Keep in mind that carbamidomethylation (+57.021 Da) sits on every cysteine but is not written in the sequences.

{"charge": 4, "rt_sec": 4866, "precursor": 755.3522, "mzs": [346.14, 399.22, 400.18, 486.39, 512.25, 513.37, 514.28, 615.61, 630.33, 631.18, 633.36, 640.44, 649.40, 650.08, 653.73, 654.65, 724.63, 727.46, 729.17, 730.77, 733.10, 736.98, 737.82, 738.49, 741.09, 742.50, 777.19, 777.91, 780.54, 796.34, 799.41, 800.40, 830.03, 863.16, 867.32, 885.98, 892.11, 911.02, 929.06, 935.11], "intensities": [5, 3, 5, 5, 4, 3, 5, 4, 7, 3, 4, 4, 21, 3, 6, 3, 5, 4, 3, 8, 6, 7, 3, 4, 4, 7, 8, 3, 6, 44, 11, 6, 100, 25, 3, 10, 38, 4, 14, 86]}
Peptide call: SEESVTGSGVEHSASDAEPGKEESWVSIK [90%]
Formula: C126H196N34O52 | Precursor mass error: +2.0 ppm | Share of listed intensity explained: 68% | Bond coverage: 7 of 28 | Precursor neutral mass: 3017.380 Da | Order not shown by the fragments: S1-E2, G7-D16, A17-P19, G20-K29
Assigned peaks: y24+++ = 830.03, y25+++ +V = 863.16, y26+++ +S = 892.11, y27+++ +E = 935.11, b3 +SEE = 346.14, b6 +SVT = 633.36, b16++ = 780.54, b19++ +AEP = 929.06, b5-H2O = 514.28, y23+++ or b24+++ = 796.34, y26-H2O+++ or b26-NH3+++ = 885.98

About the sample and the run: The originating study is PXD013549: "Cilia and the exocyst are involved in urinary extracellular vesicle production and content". Sample from Canis lupus familiaris. Recorded for this sample: strain: MDCK; material: extracellular vesicles from conditioned medium; medium: MEM with 5% exosome-depleted FBS; extract: ultracentrifugation pellet, tryptic digest. Proteins were subjected to digestion with trypsin. Data acquired on LTQ Orbitrap Elite. Fragment tolerance: 0.5 m/z.